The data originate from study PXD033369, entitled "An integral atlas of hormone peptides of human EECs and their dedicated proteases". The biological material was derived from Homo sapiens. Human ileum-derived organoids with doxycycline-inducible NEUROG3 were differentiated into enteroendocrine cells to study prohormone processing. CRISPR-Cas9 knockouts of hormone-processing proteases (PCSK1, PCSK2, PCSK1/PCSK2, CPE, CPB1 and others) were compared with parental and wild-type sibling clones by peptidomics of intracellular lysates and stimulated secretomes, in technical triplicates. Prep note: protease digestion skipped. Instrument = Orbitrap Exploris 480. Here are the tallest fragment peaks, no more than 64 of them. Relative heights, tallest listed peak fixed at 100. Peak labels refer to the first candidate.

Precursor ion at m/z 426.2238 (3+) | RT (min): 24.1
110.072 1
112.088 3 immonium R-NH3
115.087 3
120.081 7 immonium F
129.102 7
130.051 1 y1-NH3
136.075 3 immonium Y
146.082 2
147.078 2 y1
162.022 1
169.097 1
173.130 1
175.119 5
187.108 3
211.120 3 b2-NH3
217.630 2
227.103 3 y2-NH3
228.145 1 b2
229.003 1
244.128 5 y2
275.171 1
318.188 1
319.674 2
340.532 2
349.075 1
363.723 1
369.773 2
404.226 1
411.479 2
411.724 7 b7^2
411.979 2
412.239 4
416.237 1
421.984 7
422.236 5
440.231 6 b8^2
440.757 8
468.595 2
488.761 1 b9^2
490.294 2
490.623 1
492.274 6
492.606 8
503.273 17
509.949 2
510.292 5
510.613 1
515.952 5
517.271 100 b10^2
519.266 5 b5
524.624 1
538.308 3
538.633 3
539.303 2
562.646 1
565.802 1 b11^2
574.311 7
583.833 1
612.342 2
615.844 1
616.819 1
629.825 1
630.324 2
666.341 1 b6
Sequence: ARAYGFRGPGPQ (99%)
Modified residues: none; Formula: C57H85N19O15; Calculated mass: 1275.6473 Da; Precursor error: +1.8 ppm; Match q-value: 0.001; Protein's organism: Homo sapiens; Neutral mass: 1275.650 Da